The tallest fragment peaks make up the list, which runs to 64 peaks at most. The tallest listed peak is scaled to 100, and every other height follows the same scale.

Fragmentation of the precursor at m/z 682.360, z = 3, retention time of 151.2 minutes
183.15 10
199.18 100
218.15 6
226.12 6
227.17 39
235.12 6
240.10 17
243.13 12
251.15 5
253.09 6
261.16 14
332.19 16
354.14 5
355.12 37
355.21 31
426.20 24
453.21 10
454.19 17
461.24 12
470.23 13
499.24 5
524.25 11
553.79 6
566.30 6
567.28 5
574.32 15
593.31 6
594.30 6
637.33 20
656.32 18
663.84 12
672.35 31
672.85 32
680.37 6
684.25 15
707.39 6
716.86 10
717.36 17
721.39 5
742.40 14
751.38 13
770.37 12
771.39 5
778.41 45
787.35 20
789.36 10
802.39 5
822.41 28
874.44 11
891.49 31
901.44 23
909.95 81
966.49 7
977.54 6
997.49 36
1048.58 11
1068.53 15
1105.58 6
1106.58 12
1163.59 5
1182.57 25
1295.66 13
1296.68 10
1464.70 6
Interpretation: LIASIDHLNAPLMWDHAK
Estimated confidence: 99%
Runners-up: n/a
Mods: none | Monoisotopic mass: 2044.0564 Da | Explained intensity: 50% | Cleavages seen: 13 of 17 | Protein: Origin recognition complex subunit 2 (ORC2, Q13416) | Residues: 420-437 | Protein's organism: Homo sapiens | Residues the ladder does not order: S4-D6, P11-L12, A17-K18
Peak identities: a2 199.18, y16 2+ 909.95, b2 227.17, y8 997.49, y3 355.21, y14-NH3 2+ 822.41, y10 1182.57, y16-NH3 2+ 901.44, y6 787.35, y5 656.32, y12 2+ iso1 717.36, y9 1068.53, y11 1295.66, y4 470.23, y15 2+ 874.44, b10 1048.58, y4-NH3 453.21, y12 2+ 716.86, y17 2+ 966.49, b9 977.54, int(DH) 253.09, y2 218.15, y8 2+ 499.24, int(HL) 251.15

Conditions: Species of origin: Homo sapiens. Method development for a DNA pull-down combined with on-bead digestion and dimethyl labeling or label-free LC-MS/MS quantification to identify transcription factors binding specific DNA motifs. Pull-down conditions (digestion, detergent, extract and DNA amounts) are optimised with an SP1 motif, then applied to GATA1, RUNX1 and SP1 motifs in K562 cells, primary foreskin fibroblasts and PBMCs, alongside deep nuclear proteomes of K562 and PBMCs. Sample conditions: strain: K562; treatment: none (nuclear proteome); extract: nuclear extract, FASP digest; method: label-free, SAX fractionation; fraction: SAX pH 6. Fragmentation technique: HCD.